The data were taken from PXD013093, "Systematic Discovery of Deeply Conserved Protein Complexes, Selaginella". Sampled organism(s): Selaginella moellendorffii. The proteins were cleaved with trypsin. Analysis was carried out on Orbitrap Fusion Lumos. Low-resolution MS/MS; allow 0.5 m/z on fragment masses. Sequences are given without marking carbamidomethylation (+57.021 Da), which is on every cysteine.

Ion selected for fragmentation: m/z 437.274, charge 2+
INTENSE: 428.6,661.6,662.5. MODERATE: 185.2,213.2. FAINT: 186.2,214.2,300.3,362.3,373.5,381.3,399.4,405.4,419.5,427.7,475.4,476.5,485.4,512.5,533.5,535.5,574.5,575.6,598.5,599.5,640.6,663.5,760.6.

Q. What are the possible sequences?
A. LVSVLQSK (prob. 99%)

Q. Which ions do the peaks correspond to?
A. 185.2 is a2, 213.2 is b2, 362.3 is y3, 399.4 is b4, 428.6 is p-18(2+), 475.4 is y4, 476.5 is y4 M+1, 574.5 is y5, 575.6 is y5 M+1, 661.6 is y6, 662.5 is y6 M+1

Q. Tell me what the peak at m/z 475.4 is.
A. m/z 475.4 is assigned as y4, that is, the last 4 residues (LQSK), charge 1+.

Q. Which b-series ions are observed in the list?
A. b2 and b4.

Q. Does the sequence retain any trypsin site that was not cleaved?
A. There are none.